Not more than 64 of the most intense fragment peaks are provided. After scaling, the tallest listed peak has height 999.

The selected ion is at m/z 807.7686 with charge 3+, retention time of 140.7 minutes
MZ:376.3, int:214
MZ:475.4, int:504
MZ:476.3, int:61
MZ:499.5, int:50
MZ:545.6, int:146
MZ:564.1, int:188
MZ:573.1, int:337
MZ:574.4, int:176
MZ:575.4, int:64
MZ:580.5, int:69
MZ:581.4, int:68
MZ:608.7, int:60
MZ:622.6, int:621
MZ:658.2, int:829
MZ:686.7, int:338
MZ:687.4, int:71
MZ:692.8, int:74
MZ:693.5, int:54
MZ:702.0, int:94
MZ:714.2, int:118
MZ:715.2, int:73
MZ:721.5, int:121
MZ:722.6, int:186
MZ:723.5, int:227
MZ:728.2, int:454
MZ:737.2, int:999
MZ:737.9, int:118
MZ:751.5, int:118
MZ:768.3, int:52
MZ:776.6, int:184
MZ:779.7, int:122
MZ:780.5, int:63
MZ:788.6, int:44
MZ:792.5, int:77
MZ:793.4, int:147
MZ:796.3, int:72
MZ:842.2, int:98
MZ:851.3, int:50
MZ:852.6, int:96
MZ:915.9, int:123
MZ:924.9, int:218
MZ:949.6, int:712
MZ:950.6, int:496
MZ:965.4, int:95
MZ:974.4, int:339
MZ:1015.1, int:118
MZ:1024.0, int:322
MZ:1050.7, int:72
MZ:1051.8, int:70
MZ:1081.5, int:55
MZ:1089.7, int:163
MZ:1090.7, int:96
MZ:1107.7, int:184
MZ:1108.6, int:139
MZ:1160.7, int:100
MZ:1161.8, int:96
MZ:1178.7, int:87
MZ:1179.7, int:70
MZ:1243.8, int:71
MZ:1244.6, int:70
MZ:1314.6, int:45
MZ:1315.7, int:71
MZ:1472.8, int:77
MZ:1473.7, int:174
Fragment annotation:
| m/z | ion |
|---|---|
| 376.3 | y(1) |
| 475.4 | y(2) |
| 574.4 | y(3) |
| 721.5 | y(4) |
| 852.6 | y(5) |
| 949.6 | y(6) |
| 1050.7 | y(7) |
| 1107.7 | y(8) |
| 1178.7 | y(9) |
| 573.1 | b(8)^2 |
| 1243.8 | b(9) |
| 622.6 | b(9)^2 |
| 1314.6 | b(10) |
| 658.2 | b(10)^2 |
| 686.7 | b(11)^2 |
| 1472.8 | b(12) |
| 737.2 | b(12)^2 |
| 924.9 | b(15)^2 |
| 974.4 | b(16)^2 |
| 1024.0 | b(17)^2 |
| 1089.7 | y(8)-18 |
| 1160.7 | y(9)-18 |
| 776.6 | b(13)-18^2 |
| 842.2 | b(14)-18^2 |
| 915.9 | b(15)-17^2 or b(15)-18^2 |
| 476.3 | y(2) iso1 |
| 575.4 | y(3) iso1 |
| 950.6 | y(6) iso1 |
| 1090.7 | y(8)-18 iso1 |
| 1108.6 | y(8) iso1 |
| 1179.7 | y(9) iso1 |
Sequence: [TMT6plex]-GHVFEESQ[Deamidated]VAGTPMFVVK[TMT6plex] 0.90
Monoisotopic mass: 2420.2816 Da
Matched intensity: 69%
Bonds covered: 10 of 17
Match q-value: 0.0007
Protein: Elongation factor 2 (EEF2, P13639)
Position in protein: 768-785
Protein's organism: Homo sapiens
Neutral mass: 2420.284 Da
Order not fixed by the main ion series: G1-Q8

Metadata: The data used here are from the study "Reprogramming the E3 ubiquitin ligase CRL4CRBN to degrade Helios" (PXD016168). The sample was taken from Homo sapiens. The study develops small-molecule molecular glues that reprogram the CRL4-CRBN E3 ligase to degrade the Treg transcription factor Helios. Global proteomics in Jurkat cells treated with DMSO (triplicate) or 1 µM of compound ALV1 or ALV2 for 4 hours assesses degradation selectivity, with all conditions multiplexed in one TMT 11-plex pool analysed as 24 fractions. The sample: run type: fraction series; strain: Jurkat; material: cells; health: T-cell acute lymphoblastic leukemia cell line; time: 4 hours; tmt channels: vehicle (DMSO) x3, ALV1 1 µM, ALV2 1 µM; fraction: 9. The proteins underwent trypsin digestion. Note that the data were acquired on Orbitrap Fusion Lumos with CID fragmentation. Fragment tolerance: 0.5 m/z.